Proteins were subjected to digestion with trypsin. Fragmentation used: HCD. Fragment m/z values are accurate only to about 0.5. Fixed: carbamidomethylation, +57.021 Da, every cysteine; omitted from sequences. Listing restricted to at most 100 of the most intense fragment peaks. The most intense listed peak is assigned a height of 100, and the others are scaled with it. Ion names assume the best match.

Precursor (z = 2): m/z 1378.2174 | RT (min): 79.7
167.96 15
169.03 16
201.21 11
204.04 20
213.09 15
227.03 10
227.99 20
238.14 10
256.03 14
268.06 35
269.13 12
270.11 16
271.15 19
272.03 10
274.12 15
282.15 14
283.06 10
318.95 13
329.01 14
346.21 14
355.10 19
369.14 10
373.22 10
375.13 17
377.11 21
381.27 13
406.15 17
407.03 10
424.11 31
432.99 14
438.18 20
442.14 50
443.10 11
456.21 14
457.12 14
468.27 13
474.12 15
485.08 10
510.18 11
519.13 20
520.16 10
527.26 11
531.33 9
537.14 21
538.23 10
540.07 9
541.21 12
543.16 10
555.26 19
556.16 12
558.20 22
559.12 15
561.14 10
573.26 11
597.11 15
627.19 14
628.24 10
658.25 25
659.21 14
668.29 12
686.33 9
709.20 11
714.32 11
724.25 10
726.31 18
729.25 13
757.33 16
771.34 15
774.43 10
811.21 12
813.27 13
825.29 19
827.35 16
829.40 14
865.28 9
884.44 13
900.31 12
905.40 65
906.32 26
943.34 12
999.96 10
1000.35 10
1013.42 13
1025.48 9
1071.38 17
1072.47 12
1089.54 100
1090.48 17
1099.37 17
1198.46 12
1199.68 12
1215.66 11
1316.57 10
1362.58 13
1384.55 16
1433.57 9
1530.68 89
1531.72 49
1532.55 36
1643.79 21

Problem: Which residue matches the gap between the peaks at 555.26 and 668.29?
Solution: Spacing 113.03 -> leucine or isoleucine (L/I), residue mass 113.08.

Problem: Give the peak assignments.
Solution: 531.33 -> y5; 905.40 -> y8 +PNY; 1089.54 -> y10 +PS; 1362.58 -> y12 +CL; 1433.57 -> y13 +A; 1530.68 -> y14 +P; 1643.79 -> y15 +I; 201.21 -> b2 +LS; 456.21 -> b5 +SPA; 555.26 -> b6 +V; 668.29 -> b7 +I; 884.44 -> b9 +TD; 1013.42 -> b10 +E; 270.11 -> b3-18; 438.18 -> b5-18; 527.26 -> a6; 906.32 -> y8 isotope; 1090.48 -> y10 isotope; 1531.72 -> y14 isotope

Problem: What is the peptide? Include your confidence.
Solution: LSSPAVITDEVIPACLPSPNYVVADK
Conf.: confident